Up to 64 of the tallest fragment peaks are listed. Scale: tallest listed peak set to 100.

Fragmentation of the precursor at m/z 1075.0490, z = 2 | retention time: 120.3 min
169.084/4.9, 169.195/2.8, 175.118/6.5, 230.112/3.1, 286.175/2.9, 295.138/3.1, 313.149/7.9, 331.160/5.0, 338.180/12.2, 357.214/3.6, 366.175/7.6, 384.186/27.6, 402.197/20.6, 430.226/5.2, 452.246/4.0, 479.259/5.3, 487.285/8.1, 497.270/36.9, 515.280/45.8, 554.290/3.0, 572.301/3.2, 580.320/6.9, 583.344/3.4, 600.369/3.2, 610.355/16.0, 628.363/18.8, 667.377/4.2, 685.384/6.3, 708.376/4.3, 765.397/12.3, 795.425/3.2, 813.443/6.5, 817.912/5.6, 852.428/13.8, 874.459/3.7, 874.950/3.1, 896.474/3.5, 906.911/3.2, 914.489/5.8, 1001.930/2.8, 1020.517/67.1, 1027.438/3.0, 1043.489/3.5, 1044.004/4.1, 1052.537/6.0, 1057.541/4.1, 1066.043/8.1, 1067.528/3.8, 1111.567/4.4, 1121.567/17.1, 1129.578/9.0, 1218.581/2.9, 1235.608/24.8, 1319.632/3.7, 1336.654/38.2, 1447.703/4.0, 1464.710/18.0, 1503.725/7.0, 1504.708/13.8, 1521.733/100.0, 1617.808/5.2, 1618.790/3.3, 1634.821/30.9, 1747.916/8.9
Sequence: SAATALIGQTNTPASGGAK[Glutaryl]YR
Estimated confidence: very likely, 90%
Other possibilities: n/a
Mods: glutarylation on K19; Chemical formula: C91H149N27O33; Mass error: +1.1 ppm; Matched intensity: 89%; Cleavages seen: 16 of 20; Measured neutral mass: 2148.083 Da; Stretches of unproven order: S1-A3, P13-A14, G17-A18
Assigned peaks:
175.118 y1
338.180 y2
580.320 y3
708.376 y5
765.397 y6
852.428 y7
1020.517 y9
1121.567 y10
1235.608 y11
1336.654 y12
1464.710 y13
1521.733 y14
1634.821 y15
817.912 y15^2
1747.916 y16
874.459 y16^2
230.112 b3
331.160 b4
402.197 b5
515.280 b6
628.363 b7
685.384 b8
813.443 b9
914.489 b10
1129.578 b12
1218.581 y11-NH3
1319.632 y12-NH3
1447.703 y13-NH3
1503.725 y14-H2O
1504.708 y14-NH3
1617.808 y15-NH3
313.149 b4-H2O
384.186 b5-H2O
497.270 b6-H2O
610.355 b7-H2O
667.377 b8-H2O
795.425 b9-H2O
896.474 b10-H2O
1111.567 b12-H2O
487.285 a6
600.369 a7
1066.043 precursor-H2O^2
286.175 internal TAL
357.214 internal ATAL

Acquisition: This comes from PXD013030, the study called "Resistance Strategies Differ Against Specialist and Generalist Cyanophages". The sample was digested using trypsin. Note that the data were acquired on Q Exactive with HCD fragmentation.